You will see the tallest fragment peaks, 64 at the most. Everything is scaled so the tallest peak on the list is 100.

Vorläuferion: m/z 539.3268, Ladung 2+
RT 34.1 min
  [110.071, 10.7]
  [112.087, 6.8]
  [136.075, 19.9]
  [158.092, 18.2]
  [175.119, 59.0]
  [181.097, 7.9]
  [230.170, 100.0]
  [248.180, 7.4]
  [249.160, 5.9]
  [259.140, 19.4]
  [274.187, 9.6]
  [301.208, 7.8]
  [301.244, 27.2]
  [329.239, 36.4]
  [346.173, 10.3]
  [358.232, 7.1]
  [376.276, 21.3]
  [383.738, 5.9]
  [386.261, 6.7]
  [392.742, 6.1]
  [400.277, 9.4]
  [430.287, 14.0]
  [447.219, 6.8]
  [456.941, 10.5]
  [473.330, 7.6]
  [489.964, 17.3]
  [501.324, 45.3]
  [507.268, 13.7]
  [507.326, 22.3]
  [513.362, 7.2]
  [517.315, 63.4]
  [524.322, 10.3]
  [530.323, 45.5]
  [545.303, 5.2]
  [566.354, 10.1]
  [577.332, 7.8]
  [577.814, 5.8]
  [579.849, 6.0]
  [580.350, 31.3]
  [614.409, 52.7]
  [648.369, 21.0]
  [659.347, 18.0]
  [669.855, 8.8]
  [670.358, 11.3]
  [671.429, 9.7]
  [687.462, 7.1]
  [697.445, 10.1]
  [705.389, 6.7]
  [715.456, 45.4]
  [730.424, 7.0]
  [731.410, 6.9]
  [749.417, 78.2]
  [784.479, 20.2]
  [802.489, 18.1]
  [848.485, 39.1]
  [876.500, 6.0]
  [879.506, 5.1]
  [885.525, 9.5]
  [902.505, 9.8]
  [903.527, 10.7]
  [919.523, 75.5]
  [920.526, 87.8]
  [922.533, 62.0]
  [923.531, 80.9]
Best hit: [+229.1629]-VTALTSTR
Confidence: 99%
Modifications: a TMT 6/10/11-plex tag on the N-terminus; Theoretical neutral mass: 1076.6393 Da; Precursor error: -0.2 ppm; Matched intensity: 47%; Bond coverage: 7 of 7; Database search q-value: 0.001; From protein: Proline dehydrogenase (PRODH2, A0ABI7WY15); Protein's organism: Felis catus; Neutral mass: 1076.639 Da
Ions assigned:
  [110.071, 10.7] <unassigned>
  [112.087, 6.8] <R-NH3 immonium>
  [136.075, 19.9] <unassigned>
  [158.092, 18.2] <y1-NH3>
  [175.119, 59.0] <y1>
  [181.097, 7.9] <unassigned>
  [230.170, 100.0] <intact tag>
  [248.180, 7.4] <unassigned>
  [249.160, 5.9] <unassigned>
  [259.140, 19.4] <y2-NH3>
  [274.187, 9.6] <unassigned>
  [301.208, 7.8] <unassigned>
  [301.244, 27.2] <a1>
  [329.239, 36.4] <b1>
  [346.173, 10.3] <y3-NH3>
  [358.232, 7.1] <unassigned>
  [376.276, 21.3] <unassigned>
  [383.738, 5.9] <unassigned>
  [386.261, 6.7] <unassigned>
  [392.742, 6.1] <unassigned>
  [400.277, 9.4] <unassigned>
  [430.287, 14.0] <b2>
  [447.219, 6.8] <y4-NH3>
  [456.941, 10.5] <unassigned>
  [473.330, 7.6] <a3>
  [489.964, 17.3] <unassigned>
  [501.324, 45.3] <b3>
  [507.268, 13.7] <unassigned>
  [507.326, 22.3] <unassigned>
  [513.362, 7.2] <unassigned>
  [517.315, 63.4] <unassigned>
  [524.322, 10.3] <unassigned>
  [530.323, 45.5] <precursor-H2O(2+)>
  [545.303, 5.2] <unassigned>
  [566.354, 10.1] <unassigned>
  [577.332, 7.8] <y5>
  [577.814, 5.8] <unassigned>
  [579.849, 6.0] <unassigned>
  [580.350, 31.3] <unassigned>
  [614.409, 52.7] <b4>
  [648.369, 21.0] <y6>
  [659.347, 18.0] <unassigned>
  [669.855, 8.8] <unassigned>
  [670.358, 11.3] <unassigned>
  [671.429, 9.7] <unassigned>
  [687.462, 7.1] <a5>
  [697.445, 10.1] <b5-H2O>
  [705.389, 6.7] <unassigned>
  [715.456, 45.4] <b5>
  [730.424, 7.0] <unassigned>
  [731.410, 6.9] <y7-H2O>
  [749.417, 78.2] <y7>
  [784.479, 20.2] <b6-H2O>
  [802.489, 18.1] <b6>
  [848.485, 39.1] <unassigned>
  [876.500, 6.0] <unassigned>
  [879.506, 5.1] <unassigned>
  [885.525, 9.5] <b7-H2O>
  [902.505, 9.8] <unassigned>
  [903.527, 10.7] <unassigned>
  [919.523, 75.5] <unassigned>
  [920.526, 87.8] <unassigned>
  [922.533, 62.0] <unassigned>
  [923.531, 80.9] <unassigned>

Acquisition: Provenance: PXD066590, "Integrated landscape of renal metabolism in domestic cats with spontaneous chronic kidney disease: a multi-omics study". Sample from Felis catus. Recorded for this sample: material: kidney cortex. The digest was prepared with trypsin. The instrument in this experiment was Orbitrap Fusion Lumos.